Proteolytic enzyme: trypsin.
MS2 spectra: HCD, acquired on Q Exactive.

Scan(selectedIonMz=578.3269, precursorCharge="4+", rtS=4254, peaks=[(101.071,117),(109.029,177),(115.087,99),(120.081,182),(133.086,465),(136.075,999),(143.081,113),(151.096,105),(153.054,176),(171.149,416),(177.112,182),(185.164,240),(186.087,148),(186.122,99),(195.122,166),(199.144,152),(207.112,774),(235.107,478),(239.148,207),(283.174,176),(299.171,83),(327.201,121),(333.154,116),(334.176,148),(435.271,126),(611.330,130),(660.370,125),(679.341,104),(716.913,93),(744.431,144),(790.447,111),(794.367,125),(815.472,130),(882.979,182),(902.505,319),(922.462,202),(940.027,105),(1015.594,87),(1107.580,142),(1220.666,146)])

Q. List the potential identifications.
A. AYVVLGQFLVLK(cam)KDEDLFR
Certainty: very likely, 85%

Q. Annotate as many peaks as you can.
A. 101.071 = immonium Q; 120.081 = immonium F; 136.075 = immonium Y; 171.149 = internal VV-CO; 186.087 = internal GQ; 199.144 = internal VV; 207.112 = a2; 235.107 = b2; 299.171 = internal LGQ; 333.154 = internal GQF; 334.176 = b3; 435.271 = y3; 660.370 = y10++; 679.341 = y5; 716.913 = y11++; 790.447 = y12++; 794.367 = y6; 882.979 = y14++; 922.462 = y7; 1107.580 = y8; 1220.666 = y9

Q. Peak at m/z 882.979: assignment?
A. The peak at m/z 882.979 belongs to y14++, i.e. the last 14 residues (GQFLVLKKDEDLFR), charge 2+.

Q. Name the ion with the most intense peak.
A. The peak at m/z 136.075 belongs to immonium Y, i.e. the immonium ion of tyrosine.